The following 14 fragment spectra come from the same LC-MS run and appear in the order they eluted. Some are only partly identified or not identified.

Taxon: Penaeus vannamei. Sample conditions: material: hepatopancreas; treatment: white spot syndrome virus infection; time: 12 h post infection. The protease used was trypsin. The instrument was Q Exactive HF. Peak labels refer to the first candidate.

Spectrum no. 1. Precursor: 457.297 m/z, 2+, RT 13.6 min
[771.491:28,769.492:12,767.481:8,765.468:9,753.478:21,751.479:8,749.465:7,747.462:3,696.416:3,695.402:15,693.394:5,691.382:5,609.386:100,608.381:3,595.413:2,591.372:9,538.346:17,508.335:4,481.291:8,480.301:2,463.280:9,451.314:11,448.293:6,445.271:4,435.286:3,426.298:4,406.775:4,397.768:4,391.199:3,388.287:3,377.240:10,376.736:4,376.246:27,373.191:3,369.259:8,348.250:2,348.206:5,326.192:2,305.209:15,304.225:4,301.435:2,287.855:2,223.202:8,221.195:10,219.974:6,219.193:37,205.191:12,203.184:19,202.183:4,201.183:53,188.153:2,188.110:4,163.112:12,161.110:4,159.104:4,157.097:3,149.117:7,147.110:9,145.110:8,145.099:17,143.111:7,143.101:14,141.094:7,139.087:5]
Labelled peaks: none
Call: unassigned

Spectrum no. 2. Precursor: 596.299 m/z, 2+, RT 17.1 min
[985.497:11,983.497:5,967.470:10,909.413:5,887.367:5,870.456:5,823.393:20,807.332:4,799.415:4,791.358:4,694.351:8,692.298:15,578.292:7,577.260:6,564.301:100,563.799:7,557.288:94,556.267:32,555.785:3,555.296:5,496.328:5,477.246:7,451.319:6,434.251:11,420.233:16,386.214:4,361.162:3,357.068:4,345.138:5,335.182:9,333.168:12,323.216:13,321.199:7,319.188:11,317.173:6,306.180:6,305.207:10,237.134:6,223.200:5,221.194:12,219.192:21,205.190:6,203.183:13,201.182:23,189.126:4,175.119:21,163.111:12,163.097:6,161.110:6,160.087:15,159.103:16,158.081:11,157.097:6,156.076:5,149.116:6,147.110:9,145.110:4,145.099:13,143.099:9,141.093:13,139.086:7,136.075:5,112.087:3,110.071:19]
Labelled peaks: none
Call: none found

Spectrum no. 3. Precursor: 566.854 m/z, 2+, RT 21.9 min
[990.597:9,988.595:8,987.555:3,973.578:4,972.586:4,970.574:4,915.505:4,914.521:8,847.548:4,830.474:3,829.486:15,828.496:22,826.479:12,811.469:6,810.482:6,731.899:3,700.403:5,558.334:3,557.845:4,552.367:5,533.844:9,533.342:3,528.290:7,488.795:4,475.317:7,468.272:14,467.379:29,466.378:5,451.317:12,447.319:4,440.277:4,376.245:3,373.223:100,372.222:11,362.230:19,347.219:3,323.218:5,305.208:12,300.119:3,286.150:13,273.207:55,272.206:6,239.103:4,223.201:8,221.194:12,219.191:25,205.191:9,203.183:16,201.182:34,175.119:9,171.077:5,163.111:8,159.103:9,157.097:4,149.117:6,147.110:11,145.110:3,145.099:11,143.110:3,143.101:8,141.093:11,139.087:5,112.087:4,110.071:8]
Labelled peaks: 451.32: y1; 552.37: y2; 847.55: y5; 286.15: b2; 557.85: p-H2O(2+); 558.33: p-NH3(2+); 112.09: Imm-R-NH3
Call: [+42.0106]-SRPVVTK[+304.2054]
Chance of being right: 0.25
Could also be: none close

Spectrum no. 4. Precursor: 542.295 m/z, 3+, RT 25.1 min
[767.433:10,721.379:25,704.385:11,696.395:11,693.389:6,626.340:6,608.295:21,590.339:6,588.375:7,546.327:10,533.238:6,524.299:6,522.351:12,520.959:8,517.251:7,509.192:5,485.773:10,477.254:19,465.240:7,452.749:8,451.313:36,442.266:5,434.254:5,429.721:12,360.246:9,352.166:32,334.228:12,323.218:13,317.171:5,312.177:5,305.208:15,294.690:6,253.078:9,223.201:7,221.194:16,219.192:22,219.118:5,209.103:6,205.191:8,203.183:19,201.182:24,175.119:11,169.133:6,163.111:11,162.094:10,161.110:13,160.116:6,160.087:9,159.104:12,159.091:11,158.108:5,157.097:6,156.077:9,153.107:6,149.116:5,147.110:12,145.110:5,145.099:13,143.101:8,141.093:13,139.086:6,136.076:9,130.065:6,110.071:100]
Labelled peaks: 451.31: y1; 588.38: y2; 294.69: y2(2+); 434.25: b1; 590.34: b3; 704.39: b4; 520.96: p-CH4SO(3+); 110.07: Imm-H; 159.09: Imm-W; 305.21: intact tag
Call: [+304.2054]-EGVNWM[+15.9949]HK[+304.2054]
Chance of being right: 0.55
Could also be: none close

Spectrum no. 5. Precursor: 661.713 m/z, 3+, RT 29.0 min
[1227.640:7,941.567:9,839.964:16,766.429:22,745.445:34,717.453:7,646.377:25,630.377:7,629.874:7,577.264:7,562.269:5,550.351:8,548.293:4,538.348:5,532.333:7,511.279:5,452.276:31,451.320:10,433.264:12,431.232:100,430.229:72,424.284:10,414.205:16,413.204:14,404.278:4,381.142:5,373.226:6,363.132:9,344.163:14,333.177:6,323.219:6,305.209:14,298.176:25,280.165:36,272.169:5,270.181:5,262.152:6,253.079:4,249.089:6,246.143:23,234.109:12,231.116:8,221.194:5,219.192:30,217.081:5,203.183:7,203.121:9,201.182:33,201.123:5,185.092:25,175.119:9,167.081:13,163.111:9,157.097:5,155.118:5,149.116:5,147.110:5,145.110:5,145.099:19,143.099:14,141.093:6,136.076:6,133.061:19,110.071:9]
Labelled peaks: 451.32: y1; 538.35: y2; 550.35: y4(2+); 766.43: y8(2+); 452.28: b1; 424.28: a1; 136.08: Imm-Y; 305.21: intact tag
Call: [+304.2054]-FPGYDK[+304.2054]ESK[+304.2054]
Chance of being right: 0.60
Could also be: none close

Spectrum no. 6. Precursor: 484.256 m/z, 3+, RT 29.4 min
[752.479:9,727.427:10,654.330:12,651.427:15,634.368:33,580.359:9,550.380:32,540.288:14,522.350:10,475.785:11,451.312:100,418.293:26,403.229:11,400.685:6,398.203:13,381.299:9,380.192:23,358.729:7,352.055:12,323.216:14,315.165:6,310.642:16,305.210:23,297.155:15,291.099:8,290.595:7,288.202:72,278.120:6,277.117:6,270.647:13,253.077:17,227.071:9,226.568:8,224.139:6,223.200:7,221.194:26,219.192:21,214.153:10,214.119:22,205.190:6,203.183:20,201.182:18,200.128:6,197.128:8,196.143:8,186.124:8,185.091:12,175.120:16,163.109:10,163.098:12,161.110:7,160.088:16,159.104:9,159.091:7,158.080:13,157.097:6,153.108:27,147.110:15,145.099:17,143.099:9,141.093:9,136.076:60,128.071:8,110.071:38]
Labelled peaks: 175.12: y1; 288.20: y2; 403.23: y3; 418.29: b1; 634.37: b3; 400.69: y7-NH3(2+); 305.21: intact tag
Call: [+304.2054]-ITDQNGDDIR
Chance of being right: 0.30
Could also be: none close

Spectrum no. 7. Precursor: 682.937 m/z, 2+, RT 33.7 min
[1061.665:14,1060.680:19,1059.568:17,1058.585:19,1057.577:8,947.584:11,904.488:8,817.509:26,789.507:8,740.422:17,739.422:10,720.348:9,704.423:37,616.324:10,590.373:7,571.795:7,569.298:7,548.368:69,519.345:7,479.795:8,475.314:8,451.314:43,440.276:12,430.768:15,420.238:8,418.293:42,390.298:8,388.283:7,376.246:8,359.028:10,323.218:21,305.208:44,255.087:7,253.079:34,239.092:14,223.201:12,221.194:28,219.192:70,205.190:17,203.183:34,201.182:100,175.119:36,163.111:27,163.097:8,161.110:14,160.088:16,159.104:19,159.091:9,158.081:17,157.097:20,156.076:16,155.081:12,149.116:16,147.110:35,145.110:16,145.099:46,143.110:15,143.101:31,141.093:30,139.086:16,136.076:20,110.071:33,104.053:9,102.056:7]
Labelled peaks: 451.31: y1; 548.37: y2; 947.58: y6; 418.29: b1; 519.35: b2; 590.37: b3; 704.42: b4; 817.51: b5; 390.30: a1; 789.51: a5
Call: [+304.2054]-LTANIPK[+304.2054]
Chance of being right: 0.80
Could also be: none close

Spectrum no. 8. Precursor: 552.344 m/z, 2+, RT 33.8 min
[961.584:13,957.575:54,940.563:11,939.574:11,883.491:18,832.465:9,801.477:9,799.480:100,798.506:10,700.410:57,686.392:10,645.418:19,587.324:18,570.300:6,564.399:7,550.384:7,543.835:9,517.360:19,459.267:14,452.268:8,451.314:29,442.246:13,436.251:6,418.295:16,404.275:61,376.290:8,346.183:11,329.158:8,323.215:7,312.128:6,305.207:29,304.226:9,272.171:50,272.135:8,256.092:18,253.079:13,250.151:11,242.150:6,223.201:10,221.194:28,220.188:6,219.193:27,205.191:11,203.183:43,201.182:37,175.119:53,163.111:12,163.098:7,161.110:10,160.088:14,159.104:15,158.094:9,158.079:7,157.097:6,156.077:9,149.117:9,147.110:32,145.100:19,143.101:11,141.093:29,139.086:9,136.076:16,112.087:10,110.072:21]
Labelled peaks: 175.12: y1; 346.18: y3; 459.27: y4; 587.32: y5; 700.41: y6; 404.28: b1; 517.36: b2; 645.42: b3; 158.09: y1-NH3; 272.14: y2-NH3; 329.16: y3-NH3; 442.25: y4-NH3; 570.30: y5-NH3; 798.51: b5-NH3; 376.29: a1; 543.84: p-NH3(2+); 112.09: Imm-R-NH3
Call: [+304.2054]-VLQLGNR
Chance of being right: 0.75
Could also be: none close

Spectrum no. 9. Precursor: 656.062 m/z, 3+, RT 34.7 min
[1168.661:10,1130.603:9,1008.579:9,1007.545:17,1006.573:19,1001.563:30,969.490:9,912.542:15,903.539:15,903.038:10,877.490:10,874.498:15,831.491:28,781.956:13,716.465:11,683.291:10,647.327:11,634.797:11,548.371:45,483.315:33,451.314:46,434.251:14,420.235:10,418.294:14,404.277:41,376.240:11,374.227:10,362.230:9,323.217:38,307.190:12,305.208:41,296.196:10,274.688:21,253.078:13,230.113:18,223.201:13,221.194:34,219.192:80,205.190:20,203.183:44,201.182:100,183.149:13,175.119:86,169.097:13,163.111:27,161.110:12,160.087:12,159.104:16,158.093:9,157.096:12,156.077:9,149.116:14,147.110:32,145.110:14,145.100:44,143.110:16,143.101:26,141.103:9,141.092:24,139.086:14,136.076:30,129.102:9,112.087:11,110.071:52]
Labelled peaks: 175.12: y1; 1001.56: y9; 1130.60: y10; 781.96: y11(2+); 404.28: b1; 483.32: b3(2+); 158.09: y1-NH3; 307.19: y5-H2O(2+); 112.09: Imm-R-NH3
Call: [+304.2054]-VK[+304.2054]EPSSVIEITR
Chance of being right: 0.40
Could also be: none close

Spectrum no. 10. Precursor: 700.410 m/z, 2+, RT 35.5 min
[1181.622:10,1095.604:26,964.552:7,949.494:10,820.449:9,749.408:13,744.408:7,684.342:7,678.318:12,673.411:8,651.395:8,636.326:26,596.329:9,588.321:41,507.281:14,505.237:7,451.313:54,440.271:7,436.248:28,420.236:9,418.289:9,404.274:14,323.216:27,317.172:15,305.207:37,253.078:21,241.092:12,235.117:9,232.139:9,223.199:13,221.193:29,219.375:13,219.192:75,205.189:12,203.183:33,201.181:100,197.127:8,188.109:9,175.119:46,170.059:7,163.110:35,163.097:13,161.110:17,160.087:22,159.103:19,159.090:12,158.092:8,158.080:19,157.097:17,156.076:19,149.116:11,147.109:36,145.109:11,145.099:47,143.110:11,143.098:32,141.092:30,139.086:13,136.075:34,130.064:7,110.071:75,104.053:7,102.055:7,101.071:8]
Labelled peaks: 451.31: y1; 651.40: y3; 964.55: y6; 436.25: b1; 507.28: b2; 636.33: b3; 749.41: b4; 820.45: b5; 949.49: b6; 102.06: Imm-E; 104.05: Imm-M; 305.21: intact tag
Call: [+304.2054]-MAELAEK[+304.2054]
Chance of being right: 0.75
Could also be: none close

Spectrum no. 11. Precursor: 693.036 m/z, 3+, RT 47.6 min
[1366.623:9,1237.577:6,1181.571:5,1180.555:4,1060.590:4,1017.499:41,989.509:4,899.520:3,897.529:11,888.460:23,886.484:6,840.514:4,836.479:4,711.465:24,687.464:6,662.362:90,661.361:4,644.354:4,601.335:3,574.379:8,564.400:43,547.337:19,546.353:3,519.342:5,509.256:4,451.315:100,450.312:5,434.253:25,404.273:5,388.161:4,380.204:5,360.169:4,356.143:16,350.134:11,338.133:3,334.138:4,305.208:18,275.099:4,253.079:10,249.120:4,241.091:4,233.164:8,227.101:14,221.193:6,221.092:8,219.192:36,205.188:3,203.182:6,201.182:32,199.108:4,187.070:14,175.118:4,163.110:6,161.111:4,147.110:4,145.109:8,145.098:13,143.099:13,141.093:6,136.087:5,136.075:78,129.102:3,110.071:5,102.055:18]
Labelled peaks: 451.32: y1; 564.40: y2; 711.47: y3; 840.51: y4; 897.53: y5; 1060.59: y6; 434.25: b1; 547.34: b2; 662.36: b3; 888.46: b5; 1017.50: b6; 1180.56: b7; 1237.58: b8; 1366.62: b9; 644.35: b3-H2O; 519.34: a2; 989.51: a6; 187.07: internal-GE; 199.11: internal-PE-CO; 221.09: internal-YG; 227.10: internal-PE; 334.14: internal-GEF; 338.13: internal-PEE-H2O; 350.13: internal-EYG; 356.14: internal-PEE; 102.06: Imm-E; 136.08: Imm-Y
Call: [+304.2054]-EIDPEEYGEFLK[+304.2054]
Chance of being right: 0.99
Could also be: none close
Mods: an iTRAQ 8-plex tag on the N-terminus and an iTRAQ 8-plex tag on K12
Share of listed intensity explained: 68%

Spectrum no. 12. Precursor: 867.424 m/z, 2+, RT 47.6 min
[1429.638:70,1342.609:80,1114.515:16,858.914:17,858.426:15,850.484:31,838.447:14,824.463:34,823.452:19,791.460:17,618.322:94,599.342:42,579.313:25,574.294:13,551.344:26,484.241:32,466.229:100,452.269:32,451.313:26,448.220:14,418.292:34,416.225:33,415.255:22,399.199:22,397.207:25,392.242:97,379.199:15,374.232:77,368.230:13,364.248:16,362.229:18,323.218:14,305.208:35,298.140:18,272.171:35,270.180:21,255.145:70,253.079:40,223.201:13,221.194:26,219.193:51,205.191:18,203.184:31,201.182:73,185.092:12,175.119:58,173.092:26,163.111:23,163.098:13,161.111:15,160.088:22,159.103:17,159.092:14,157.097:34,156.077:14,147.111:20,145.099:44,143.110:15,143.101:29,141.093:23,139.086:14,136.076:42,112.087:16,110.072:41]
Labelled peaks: 175.12: y1; 416.23: y4; 618.32: y6; 1114.52: y10; 1342.61: y12; 392.24: b1; 399.20: y4-NH3; 364.25: a1; 858.43: p-H2O(2+); 858.91: p-NH3(2+); 112.09: Imm-R-NH3
Call: [+304.2054]-SPMSFFDTTPSGR
Chance of being right: 0.80
Could also be: none close

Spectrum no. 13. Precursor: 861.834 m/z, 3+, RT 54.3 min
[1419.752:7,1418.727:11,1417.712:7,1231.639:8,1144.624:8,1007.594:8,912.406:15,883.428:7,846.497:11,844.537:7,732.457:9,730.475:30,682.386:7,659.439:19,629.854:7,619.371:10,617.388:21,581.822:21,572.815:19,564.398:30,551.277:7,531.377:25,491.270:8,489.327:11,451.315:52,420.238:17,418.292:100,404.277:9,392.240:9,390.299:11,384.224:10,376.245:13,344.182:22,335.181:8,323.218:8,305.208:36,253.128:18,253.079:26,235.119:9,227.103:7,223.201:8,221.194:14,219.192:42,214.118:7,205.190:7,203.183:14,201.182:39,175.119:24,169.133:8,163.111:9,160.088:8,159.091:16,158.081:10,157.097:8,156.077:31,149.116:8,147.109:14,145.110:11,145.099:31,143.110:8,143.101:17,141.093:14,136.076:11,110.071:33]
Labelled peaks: 451.32: y1; 564.40: y2; 1007.59: y6; 392.24: b1; 619.37: b3; 732.46: b4; 846.50: b5; 1144.62: b8-H2O; 305.21: intact tag
Call: [+304.2054]-SVQLNTNTLSTLESNLLK[+304.2054]
Chance of being right: 0.90
Could also be: none close
Mods: an iTRAQ 8-plex tag on the N-terminus and an iTRAQ 8-plex tag on K18
Share of listed intensity explained: 16%

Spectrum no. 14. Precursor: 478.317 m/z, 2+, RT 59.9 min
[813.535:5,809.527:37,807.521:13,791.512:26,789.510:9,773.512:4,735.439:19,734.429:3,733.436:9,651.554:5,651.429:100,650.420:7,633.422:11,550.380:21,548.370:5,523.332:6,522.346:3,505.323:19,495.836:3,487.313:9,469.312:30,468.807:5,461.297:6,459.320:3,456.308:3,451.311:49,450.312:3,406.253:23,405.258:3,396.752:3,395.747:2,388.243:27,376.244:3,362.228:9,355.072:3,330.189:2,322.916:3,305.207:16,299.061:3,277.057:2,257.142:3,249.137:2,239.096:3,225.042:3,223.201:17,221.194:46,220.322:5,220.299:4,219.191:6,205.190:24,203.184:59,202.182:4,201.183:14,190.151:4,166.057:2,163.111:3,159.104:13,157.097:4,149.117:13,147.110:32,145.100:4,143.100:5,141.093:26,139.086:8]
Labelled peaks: none
Call: no confident match